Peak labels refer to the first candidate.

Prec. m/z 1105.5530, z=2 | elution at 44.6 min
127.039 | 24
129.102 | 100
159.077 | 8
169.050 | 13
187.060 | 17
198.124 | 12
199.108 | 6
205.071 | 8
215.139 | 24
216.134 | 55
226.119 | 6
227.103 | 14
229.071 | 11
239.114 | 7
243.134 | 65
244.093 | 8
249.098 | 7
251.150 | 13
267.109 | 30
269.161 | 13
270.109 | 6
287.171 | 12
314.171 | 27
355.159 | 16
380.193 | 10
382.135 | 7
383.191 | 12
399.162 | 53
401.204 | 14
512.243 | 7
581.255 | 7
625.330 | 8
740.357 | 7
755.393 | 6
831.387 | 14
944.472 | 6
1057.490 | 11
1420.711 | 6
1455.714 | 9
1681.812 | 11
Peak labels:
399.162  y3 +HEN
512.243  y4 +L
625.330  y5 +L
740.357  y6 +D
1455.714  y13
1681.812  y15 +PE
243.134  b2 +LE
314.171  b3 +A
401.204  b4 +S
755.393  b7 +KPE
244.093  y2-H2O
382.135  y3-NH3
383.191  b4-H2O
215.139  a2
269.161  ASK-H2O internal
287.171  ASK internal
355.159  PAAD internal
380.193  LHE internal
581.255  PEPAAD internal
Proposed sequence: LEASKPEPAADTFLDLLHEN
Chance of being right: 90%
Chemical formula: C98H152N24O34
Error: +0.5 ppm
Bonds covered: 9 of 19
Protein match: 60S ribosomal protein (AA0117_g3753, A0A177DWF9)
Order taken from the database: L1-E2, P6-E7, P8-L14, H18-N20

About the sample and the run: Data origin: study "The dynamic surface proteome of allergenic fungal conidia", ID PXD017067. The study profiles surface-exposed and secreted proteins of allergenic fungal conidia by trypsin shaving, comparing the Aspergillus fumigatus surface proteome across growth temperatures and germination stages, and extends the comparison to Alternaria alternata, Penicillium rubens and Cladosporium herbarum. Recorded for this sample: organism: Alternaria alternata; material: resting conidia. Digest: trypsin. Instrument: Q Exactive.